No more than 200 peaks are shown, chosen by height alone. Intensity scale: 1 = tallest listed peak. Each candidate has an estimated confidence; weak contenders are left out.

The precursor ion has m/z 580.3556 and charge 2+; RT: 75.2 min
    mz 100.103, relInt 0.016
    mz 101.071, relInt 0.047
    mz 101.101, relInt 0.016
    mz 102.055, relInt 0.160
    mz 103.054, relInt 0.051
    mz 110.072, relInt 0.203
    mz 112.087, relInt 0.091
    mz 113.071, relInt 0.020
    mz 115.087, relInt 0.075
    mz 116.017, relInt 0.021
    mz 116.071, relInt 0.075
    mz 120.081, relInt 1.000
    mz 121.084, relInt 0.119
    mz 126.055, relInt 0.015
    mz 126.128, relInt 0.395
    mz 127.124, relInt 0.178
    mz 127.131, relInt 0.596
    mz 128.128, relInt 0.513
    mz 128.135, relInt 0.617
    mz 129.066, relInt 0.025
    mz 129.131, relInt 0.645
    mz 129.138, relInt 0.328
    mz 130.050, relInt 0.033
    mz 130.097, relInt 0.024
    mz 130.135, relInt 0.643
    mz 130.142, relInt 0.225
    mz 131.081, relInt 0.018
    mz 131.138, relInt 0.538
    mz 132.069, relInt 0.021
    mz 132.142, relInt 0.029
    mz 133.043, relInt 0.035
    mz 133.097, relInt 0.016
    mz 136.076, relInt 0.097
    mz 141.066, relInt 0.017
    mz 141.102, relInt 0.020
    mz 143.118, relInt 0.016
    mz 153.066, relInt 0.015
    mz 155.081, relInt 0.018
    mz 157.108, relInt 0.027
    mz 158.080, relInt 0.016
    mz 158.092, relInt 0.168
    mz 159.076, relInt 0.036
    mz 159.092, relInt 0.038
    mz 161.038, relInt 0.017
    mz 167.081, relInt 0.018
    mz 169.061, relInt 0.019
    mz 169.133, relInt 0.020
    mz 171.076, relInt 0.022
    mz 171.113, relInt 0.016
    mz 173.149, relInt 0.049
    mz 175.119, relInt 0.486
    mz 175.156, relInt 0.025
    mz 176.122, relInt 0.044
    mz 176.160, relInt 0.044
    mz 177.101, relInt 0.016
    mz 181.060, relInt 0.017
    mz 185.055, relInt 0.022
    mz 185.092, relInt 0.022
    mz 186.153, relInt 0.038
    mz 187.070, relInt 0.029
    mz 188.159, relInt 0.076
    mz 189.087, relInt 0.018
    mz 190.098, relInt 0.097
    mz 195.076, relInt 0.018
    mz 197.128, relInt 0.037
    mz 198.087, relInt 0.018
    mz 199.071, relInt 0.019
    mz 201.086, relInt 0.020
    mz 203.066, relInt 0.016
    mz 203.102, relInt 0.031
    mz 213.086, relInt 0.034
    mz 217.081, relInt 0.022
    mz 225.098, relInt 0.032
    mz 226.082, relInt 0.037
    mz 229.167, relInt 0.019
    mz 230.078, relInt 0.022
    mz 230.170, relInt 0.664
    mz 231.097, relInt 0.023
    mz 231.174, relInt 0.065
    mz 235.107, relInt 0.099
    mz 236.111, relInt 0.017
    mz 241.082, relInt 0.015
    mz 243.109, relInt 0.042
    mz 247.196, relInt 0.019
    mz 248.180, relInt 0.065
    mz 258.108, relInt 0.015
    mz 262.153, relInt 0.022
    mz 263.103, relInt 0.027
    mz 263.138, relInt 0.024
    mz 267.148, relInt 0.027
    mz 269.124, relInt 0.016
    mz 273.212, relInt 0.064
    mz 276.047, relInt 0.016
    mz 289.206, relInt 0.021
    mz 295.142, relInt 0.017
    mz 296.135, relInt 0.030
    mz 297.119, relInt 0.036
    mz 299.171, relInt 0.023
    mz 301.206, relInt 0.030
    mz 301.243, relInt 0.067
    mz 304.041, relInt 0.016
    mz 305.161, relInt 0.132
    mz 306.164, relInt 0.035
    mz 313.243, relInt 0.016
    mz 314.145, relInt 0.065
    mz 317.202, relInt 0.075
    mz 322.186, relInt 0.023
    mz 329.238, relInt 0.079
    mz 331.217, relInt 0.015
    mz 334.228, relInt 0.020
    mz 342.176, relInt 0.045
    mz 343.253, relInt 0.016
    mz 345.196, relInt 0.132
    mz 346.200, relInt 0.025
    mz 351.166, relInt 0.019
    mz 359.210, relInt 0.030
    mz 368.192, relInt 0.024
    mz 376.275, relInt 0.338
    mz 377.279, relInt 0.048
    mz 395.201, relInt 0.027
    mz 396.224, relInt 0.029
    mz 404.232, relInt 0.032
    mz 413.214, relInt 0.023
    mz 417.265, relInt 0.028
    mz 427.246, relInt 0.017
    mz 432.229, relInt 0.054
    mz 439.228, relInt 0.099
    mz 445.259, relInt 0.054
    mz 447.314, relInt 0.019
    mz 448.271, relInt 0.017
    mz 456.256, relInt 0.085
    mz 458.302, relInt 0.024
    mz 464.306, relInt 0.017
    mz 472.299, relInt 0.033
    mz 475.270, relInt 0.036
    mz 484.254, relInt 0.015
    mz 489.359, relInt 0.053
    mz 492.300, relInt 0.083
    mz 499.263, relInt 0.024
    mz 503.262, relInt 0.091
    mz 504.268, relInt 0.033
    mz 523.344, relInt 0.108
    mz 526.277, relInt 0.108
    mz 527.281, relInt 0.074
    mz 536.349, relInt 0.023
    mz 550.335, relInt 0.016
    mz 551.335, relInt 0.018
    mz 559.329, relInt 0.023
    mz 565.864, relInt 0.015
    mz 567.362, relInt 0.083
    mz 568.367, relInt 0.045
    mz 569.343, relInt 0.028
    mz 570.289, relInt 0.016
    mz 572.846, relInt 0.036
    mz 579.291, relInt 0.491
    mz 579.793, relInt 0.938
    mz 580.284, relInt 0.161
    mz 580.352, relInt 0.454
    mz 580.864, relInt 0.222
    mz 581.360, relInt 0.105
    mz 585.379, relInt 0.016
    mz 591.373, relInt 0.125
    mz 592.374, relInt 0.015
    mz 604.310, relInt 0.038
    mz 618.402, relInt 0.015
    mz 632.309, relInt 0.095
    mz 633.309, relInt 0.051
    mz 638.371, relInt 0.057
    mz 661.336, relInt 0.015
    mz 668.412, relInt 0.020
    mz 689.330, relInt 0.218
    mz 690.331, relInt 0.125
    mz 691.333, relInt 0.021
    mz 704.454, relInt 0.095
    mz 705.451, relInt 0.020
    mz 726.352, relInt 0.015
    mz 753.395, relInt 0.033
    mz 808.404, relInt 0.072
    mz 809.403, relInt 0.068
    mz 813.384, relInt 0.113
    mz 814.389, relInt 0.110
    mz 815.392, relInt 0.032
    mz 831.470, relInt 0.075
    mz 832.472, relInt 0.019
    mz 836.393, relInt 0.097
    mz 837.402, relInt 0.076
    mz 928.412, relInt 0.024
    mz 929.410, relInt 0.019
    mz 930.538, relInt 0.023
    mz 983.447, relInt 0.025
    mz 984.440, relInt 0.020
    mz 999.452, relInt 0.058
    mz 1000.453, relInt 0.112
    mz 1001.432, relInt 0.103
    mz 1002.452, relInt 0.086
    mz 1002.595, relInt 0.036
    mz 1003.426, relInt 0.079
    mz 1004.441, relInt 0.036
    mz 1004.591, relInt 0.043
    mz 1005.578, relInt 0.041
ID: (tmt)-VYVLPPSR, 99%
Formula: C52[13C]4H91N12[15N]O13 | Error: +0.2 ppm | Matched intensity: 44% | Observed mass: 1158.697 Da
Peak assignments:
175.119	y_1+
262.153	y_2+
359.210	y_3+
456.256	y_4+
569.343	y_5+
668.412	y_6+
831.470	y_7+
329.238	b_1+
492.300	b_2+
591.373	b_3+
704.454	b_4+
157.108	y_1-H2O+
158.092	y_1-NH3+
342.176	y_3-NH3+
439.228	y_4-NH3+
551.335	y_5-H2O+
301.243	a_1+
464.306	a_2+
580.352	p++
112.087	immonium R-NH3
136.076	immonium Y
230.170	whole tag
126.128	reporter
127.124	reporter
127.131	reporter
128.128	reporter
128.135	reporter
129.131	reporter
129.138	reporter
130.135	reporter
130.142	reporter
131.138	reporter
132.142	reporter 13C
176.122	y_1+ 13C
231.174	whole tag 13C
592.374	b_3+ 13C
832.472	y_7+ 13C

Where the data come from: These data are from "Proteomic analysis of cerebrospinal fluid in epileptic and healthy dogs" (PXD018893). The sample originates from Canis lupus familiaris. Digested with trypsin. These spectra were measured on Q Exactive Plus.